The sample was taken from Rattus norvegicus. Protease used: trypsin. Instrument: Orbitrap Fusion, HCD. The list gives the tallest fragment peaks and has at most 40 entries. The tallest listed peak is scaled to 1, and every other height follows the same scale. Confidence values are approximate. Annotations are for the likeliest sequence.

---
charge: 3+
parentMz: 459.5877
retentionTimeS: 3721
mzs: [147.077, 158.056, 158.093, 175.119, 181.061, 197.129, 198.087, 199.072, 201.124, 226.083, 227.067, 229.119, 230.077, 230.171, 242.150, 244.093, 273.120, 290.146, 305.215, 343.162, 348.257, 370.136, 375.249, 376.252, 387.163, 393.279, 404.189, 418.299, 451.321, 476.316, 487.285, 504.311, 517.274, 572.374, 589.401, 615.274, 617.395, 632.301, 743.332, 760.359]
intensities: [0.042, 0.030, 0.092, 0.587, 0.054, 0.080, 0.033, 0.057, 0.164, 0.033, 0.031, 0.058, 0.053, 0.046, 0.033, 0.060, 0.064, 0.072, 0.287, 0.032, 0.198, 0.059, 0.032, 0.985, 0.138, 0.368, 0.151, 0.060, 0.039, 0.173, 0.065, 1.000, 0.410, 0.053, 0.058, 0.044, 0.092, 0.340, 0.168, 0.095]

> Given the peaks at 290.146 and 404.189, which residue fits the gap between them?
gap=114.043; residue=asparagine (N); residue mass=114.043

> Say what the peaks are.
175.12: y1
290.15: y2
404.19: y3
517.27: y4
632.30: y5
760.36: y6
376.25: b1
504.31: b2
617.40: b3
158.09: y1-17
273.12: y2-17
387.16: y3-17
615.27: y5-17
743.33: y6-17
487.29: b2-17
348.26: a1
476.32: a2
589.40: a3
201.12: internal DL-28
229.12: internal DL
230.08: internal ND
242.15: internal QL
244.09: internal QD
343.16: internal DLN
305.22: intact tag

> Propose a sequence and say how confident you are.
[TMTpro]-AQLQDLNDR (0.99)

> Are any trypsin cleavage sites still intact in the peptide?
None were missed.